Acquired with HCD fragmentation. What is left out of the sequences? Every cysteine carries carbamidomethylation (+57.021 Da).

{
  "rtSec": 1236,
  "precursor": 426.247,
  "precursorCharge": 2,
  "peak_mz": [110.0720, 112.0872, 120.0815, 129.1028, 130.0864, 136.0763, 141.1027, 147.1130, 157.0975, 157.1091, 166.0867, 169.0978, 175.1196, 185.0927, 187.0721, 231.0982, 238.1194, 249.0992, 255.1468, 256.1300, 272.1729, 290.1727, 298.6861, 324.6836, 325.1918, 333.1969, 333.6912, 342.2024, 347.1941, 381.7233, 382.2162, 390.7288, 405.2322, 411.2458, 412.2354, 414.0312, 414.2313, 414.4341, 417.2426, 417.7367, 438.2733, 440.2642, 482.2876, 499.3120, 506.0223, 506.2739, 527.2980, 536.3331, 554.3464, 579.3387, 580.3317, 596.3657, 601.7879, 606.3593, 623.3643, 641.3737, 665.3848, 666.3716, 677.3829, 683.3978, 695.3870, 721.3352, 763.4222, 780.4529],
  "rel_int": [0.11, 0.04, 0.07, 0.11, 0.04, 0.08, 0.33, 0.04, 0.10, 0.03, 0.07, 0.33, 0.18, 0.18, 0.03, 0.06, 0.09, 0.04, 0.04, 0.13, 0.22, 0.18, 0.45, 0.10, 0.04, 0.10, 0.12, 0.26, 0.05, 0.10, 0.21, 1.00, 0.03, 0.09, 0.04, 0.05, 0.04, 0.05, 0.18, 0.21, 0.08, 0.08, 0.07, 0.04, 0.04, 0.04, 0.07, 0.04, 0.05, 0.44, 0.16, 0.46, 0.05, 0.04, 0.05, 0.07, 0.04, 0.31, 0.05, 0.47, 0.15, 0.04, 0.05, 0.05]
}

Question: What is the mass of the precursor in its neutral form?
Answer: From (m/z − 1.00728) × 2 we get 850.479 Da.

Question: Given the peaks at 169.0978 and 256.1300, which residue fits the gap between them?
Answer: The difference is 87.0322, which corresponds to serine (S), residue mass 87.0320.

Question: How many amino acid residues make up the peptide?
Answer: 8 residues.

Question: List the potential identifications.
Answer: APSPARPR [99%]

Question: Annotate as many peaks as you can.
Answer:
- 112.09: R-17 immonium
- 141.10: a2
- 157.10: internal PS-28
- 157.11: y1-18
- 169.10: b2
- 175.12: y1
- 185.09: internal PS
- 238.12: b3-18
- 255.15: y2-17
- 256.13: b3
- 272.17: y2
- 290.17: y5-17(2+)
- 298.69: y5(2+)
- 333.20: y6-18(2+)
- 333.69: y6-17(2+)
- 342.20: y6(2+)
- 381.72: y7-18(2+)
- 382.22: y7-17(2+)
- 390.73: y7(2+)
- 411.25: y3-17
- 412.24: internal SPAR
- 417.24: prec-18(2+)
- 417.74: prec-17(2+)
- 482.29: y4-17
- 499.31: y4
- 579.34: y5-17
- 596.37: y5
- 665.38: y6-18
- 666.37: y6-17
- 683.40: y6
- 763.42: y7-17
- 780.45: y7